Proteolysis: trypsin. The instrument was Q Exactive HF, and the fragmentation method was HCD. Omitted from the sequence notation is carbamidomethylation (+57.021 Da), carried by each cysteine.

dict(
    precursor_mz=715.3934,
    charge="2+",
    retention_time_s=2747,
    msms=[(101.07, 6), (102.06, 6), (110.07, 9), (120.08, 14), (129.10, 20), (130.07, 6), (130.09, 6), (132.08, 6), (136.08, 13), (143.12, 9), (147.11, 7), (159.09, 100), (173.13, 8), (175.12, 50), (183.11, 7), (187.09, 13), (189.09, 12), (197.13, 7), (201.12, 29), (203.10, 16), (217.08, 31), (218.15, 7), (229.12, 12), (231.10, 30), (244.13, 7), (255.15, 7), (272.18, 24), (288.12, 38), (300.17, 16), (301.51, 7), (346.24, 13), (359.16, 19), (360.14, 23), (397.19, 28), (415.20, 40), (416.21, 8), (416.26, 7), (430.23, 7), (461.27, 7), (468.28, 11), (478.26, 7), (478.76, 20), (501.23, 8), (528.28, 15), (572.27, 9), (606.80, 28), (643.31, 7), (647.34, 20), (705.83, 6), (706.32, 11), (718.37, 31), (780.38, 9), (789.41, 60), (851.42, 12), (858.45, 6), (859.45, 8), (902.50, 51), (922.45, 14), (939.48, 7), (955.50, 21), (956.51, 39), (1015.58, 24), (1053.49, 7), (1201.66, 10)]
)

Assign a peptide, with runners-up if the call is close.
EVWLLAAGEDKAK
Confidence in the match: confident

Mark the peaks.
159.09 [immonium W]; 789.41 [y8+]; 902.50 [y9+]; 415.20 [b3+]; 718.37 [y7+]; 201.12 [a2+]; 397.19 [b3-H2O+]; 1015.58 [y10+]; 272.18 [int. WL-CO]; 647.34 [y6+]; 129.10 [y1-H2O+]; 300.17 [int. WL]; 528.28 [b4+]; 346.24 [y3+]; 229.12 [b2+]; 1201.66 [y11+]; 461.27 [y4+]; 147.11 [y1+]; 244.13 [int. DK]; 218.15 [y2+]; 102.06 [a1+]; 130.09 [y1-NH3+]

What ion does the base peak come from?
That's immonium W at m/z 159.09, in other words the immonium ion of tryptophan.

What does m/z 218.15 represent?
The peak at m/z 218.15 is y2+: the last 2 residues (AK), charge 1+.

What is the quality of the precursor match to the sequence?
Using the theoretical m/z of 715.3879, one obtains an error of +7.7 ppm.

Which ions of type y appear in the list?
y1, y2, y3, y4, y6, y7, y8, y9, y10 and y11.